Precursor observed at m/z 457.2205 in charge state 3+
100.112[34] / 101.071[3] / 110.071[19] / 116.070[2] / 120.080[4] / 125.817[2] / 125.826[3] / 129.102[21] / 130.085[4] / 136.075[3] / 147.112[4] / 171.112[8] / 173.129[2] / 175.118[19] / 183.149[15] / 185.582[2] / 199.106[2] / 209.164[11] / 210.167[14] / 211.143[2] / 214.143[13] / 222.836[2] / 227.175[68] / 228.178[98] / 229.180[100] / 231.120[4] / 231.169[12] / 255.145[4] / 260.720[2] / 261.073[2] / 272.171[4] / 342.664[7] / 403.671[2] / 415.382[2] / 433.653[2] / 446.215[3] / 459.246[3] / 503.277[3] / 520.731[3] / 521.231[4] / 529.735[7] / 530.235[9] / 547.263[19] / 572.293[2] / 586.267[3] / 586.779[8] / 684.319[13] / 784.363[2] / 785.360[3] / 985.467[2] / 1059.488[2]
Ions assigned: y(1) +R 175.118; y(2) +P 272.171; y(3) +C[Propionamide] 446.215; y(4) +T 547.263; y(5) +H 684.319; y(5)^2 342.664; y(9)^2 529.735; b(2) +TP 199.106; y(2)-17 255.145; y(4)-17 530.235; y(9)-18^2 520.731; a(2) 171.112; immonium H 110.071
Rank 1: TPLGDTTHTC[Propionamide]PR, probability 0.90
PTMs: propionamide on C10
Chemical formula: C56H92N18O20S
Monoisotopic mass: 1368.6456 Da
Intensity explained: 20%
Bond coverage: 7 of 11
Taxon: Homo sapiens
Observed mass: 1368.640 Da

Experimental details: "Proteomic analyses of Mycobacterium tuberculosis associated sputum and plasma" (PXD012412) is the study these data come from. Species in the dataset: Mycobacterium tuberculosis and Homo sapiens. Protein digestion was performed with trypsin. Which instrument and fragmentation? Q Exactive and HCD.